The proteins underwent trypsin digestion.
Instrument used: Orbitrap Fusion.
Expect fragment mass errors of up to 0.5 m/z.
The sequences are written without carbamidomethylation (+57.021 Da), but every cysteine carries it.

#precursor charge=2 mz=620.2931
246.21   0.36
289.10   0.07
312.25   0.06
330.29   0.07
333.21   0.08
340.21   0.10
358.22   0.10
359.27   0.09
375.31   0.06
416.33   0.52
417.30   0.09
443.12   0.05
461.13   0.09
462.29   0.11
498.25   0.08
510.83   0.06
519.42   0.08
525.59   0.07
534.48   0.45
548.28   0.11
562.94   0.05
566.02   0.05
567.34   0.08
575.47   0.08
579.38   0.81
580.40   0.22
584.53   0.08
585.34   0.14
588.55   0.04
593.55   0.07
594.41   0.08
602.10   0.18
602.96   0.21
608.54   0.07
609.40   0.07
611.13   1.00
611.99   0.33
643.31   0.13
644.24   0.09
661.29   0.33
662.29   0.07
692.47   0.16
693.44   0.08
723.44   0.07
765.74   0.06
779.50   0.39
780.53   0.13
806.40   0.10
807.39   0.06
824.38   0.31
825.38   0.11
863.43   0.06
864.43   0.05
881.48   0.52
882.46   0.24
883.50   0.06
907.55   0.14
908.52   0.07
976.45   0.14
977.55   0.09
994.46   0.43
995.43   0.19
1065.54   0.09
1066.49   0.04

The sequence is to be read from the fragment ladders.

The precursor ion (m/z 620.2931, charge 2+) has a neutral mass of 1238.572 Da.

Start at 19.018 (water plus a proton) and follow the y series from the C-terminus:
y2 246.21: +227.19 = a gap, perhaps A + R, or K/Q + V, or L/I + N
y3 359.27: +113.06 = L/I
y4 416.33: +57.06 = G
y5 579.38: +163.05 = Y
y6 692.47: +113.09 = L/I
y7 779.50: +87.03 = S
y8 907.55: +128.05 = K/Q
Whole peptide (MH+) minus the last y ion: 332.03 = an unassigned stretch

b ions: N-terminus first, starting mass one proton (1.007):
b? 333.21: +332.20 = an unassigned stretch
b? 461.13: +127.92 = K/Q
b? 548.28: +87.15 = S
b? 661.29: +113.01 = L/I
b? 824.38: +163.09 = Y
b? 881.48: +57.10 = G
b? 994.46: +112.98 = L/I
b? 1065.54: +71.08 = A
Subtracting water and the last b ion from MH+: 156.03 = R

The steps fix <gap 332.20>(K/Q)SLYGLAR, where a mass stands for residues that they leave open. Read L as L or I.

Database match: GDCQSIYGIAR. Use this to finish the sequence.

332.20: GDC(cam), 332.079 by calculation
Total: 1238.571 Da calculated, 1238.572 Da from the precursor.

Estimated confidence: high, 99%
Matched peaks: [(246.21, "y2"), (333.21, "b3"), (359.27, "y3"), (416.33, "y4"), (417.30, "y4 13C"), (443.12, "b4-18"), (461.13, "b4"), (534.48, "y9^2+"), (548.28, "b5"), (579.38, "y5"), (580.40, "y5 13C"), (611.13, "p-18^2+"), (643.31, "b6-18"), (661.29, "b6"), (662.29, "b6 13C"), (692.47, "y6"), (693.44, "y6 13C"), (779.50, "y7"), (780.53, "y7 13C"), (806.40, "b7-18"), (824.38, "b7"), (825.38, "b7 13C"), (863.43, "b8-18"), (881.48, "b8"), (882.46, "b8 13C"), (907.55, "y8"), (908.52, "y8 13C"), (976.45, "b9-18"), (977.55, "b9-18 13C"), (994.46, "b9"), (995.43, "b9 13C"), (1065.54, "b10"), (1066.49, "b10 13C")]